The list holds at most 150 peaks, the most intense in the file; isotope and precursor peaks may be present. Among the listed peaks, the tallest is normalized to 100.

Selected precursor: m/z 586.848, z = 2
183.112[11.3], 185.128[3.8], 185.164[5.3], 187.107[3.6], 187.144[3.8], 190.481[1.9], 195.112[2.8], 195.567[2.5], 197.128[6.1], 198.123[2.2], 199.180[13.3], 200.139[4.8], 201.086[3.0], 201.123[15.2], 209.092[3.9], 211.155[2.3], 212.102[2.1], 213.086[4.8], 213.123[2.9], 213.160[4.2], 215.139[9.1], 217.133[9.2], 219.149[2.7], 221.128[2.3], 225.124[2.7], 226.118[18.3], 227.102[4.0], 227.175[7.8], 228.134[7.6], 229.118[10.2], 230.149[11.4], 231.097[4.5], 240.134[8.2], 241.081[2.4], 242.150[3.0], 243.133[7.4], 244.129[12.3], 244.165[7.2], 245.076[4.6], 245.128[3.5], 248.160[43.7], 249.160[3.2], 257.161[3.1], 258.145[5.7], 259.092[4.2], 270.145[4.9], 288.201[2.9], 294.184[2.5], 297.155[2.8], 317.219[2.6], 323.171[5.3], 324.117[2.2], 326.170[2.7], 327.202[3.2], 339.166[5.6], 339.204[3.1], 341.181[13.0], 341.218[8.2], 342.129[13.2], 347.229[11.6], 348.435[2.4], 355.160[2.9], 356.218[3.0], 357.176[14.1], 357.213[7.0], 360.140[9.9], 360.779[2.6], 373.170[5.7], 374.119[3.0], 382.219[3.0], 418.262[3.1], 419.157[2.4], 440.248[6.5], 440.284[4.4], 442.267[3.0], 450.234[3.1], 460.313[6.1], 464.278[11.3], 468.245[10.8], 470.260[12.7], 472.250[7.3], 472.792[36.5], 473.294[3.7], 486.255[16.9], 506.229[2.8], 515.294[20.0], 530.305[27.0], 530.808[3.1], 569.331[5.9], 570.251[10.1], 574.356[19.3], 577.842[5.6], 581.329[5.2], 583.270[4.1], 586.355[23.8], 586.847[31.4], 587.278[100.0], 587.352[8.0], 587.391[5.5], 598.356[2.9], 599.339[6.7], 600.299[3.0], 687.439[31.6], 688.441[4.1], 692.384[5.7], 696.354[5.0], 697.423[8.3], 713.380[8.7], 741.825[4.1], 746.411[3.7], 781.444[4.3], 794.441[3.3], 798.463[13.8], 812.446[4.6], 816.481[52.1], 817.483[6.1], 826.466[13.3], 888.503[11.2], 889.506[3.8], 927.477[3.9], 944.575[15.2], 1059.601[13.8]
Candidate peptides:
1) LDKEINLVTK: 99%
Modified residues: none
Formula: C52H93N13O17
Calculated mass: 1171.6812 Da
Matched intensity: 55%
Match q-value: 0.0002
Species: Chlorobaculum tepidum
Matched peaks: 185.16 (internal-LV-CO); 200.14 (internal-IN-CO); 201.12 (a2); 213.16 (internal-LV); 215.14 (internal-EI-CO); 225.12 (internal-EI-H2O); 228.13 (internal-IN); 229.12 (b2); 230.15 (y2-H2O); 240.13 (internal-KE-H2O); 243.13 (internal-EI); 244.13 (internal-DK); 248.16 (y2); 258.15 (internal-KE); 327.20 (internal-NLV); 339.17 (internal-EIN-H2O); 339.20 (b3-H2O); 341.22 (internal-INL); 347.23 (y3); 355.16 (internal-DKE-H2O); 357.18 (internal-EIN); 357.21 (b3); 373.17 (internal-DKE); 440.28 (internal-INLV); 460.31 (y4); 464.28 (y8-NH3^2); 468.25 (b4-H2O); 470.26 (internal-EINL); 472.79 (y8^2); 473.29 (y8^2 isotope); 486.26 (b4); 530.31 (y9^2); 530.81 (y9^2 isotope); 574.36 (y5); 577.84 (parent-H2O^2); 581.33 (b5-H2O); 586.85 (parent^2); 587.35 (parent^2 isotope); 599.34 (b5); 687.44 (y6); 688.44 (y6 isotope); 696.35 (b6-NH3); 713.38 (b6); 798.46 (y7-H2O); 816.48 (y7); 817.48 (y7 isotope); 826.47 (b7); 944.58 (y8); 1059.60 (y9)

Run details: Organism: Chlorobaculum tepidum TLS. Conditions of this sample: material: whole cell lysate; time: 20 hours post incubation. Protease used: trypsin. Fragment ions were generated by HCD.